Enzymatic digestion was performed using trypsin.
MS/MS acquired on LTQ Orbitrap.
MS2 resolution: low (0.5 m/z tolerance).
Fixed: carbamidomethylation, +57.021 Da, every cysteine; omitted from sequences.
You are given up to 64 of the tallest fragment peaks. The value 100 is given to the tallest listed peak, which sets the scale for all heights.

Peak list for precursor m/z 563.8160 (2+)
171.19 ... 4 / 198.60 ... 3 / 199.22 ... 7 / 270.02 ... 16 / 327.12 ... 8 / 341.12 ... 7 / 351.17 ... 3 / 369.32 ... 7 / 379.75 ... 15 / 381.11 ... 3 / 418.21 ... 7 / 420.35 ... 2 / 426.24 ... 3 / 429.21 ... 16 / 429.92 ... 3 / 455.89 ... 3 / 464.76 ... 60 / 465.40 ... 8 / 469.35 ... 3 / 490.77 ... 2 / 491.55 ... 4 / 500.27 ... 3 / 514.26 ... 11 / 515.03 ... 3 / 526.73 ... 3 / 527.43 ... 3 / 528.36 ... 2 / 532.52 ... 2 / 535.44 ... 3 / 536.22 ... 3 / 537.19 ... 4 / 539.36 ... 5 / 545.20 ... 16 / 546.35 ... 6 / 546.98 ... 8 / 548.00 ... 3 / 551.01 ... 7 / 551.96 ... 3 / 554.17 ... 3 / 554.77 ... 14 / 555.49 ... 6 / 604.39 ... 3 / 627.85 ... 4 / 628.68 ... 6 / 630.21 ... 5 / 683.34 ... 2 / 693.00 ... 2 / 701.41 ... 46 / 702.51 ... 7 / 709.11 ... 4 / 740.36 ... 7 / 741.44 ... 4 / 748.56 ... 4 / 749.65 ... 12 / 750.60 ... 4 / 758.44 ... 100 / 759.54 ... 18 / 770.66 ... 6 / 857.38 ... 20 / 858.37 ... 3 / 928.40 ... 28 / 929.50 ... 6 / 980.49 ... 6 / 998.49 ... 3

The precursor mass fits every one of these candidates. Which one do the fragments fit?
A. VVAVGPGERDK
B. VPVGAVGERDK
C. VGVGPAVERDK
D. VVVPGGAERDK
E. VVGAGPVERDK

It is A, VVAVGPGERDK.

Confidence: 0.99
Explained peaks: [(418.21, "y3"), (604.39, "y5"), (701.41, "y6"), (758.44, "y7"), (379.75, "y7²⁺"), (857.38, "y8"), (429.21, "y8²⁺"), (928.40, "y9"), (464.76, "y9²⁺"), (514.26, "y10²⁺"), (199.22, "b2"), (270.02, "b3"), (369.32, "b4"), (426.24, "b5"), (980.49, "b10"), (683.34, "y6-H2O"), (740.36, "y7-H2O"), (171.19, "a2"), (554.77, "precursor-H2O²⁺"), (702.51, "y6 iso1"), (759.54, "y7 iso1"), (858.37, "y8 iso1"), (929.50, "y9 iso1")]